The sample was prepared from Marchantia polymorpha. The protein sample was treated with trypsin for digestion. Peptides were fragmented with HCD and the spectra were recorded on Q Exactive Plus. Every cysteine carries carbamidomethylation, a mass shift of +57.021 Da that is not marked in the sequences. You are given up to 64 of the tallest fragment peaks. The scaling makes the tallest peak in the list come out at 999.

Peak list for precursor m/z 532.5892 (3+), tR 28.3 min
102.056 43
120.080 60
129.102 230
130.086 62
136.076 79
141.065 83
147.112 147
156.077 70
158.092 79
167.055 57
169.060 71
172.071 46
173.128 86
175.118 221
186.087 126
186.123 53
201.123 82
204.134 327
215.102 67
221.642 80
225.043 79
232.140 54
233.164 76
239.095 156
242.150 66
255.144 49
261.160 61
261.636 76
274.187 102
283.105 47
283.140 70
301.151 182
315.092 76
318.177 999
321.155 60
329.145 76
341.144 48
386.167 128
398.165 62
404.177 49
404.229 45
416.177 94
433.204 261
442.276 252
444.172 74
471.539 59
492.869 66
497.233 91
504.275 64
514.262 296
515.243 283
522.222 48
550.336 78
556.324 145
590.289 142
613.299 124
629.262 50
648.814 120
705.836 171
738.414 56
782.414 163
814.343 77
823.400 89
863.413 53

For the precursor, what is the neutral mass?
By the relation M = (m/z − 1.00728) × 3, M is 1594.746 Da.

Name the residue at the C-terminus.
Arginine, symbol R.

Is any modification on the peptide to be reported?
Negative.

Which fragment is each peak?
175.118 [y1 +R], 232.140 [y2 +G], 442.276 [y4 +PI], 221.642 [y4++], 556.324 [y5 +N], 782.414 [y7 +PE], 613.299 [y11++], 648.814 [y12++ +A], 705.836 [y13++ +N], 186.087 [b2 +AN], 814.343 [b8], 169.060 [b2-NH3], 283.105 [b3-NH3], 158.092 [a2], 341.144 [int. PEN], 102.056 [E immonium]

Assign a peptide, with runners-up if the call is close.
ANNAGRDDPENPIGR
Conf.: high
Could also be: none

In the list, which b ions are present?
b2 and b8.

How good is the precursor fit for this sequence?
Error in ppm: +0.6 (calculated m/z 532.5889).

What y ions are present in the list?
y1, y2, y4, y5, y7, y11, y12 and y13.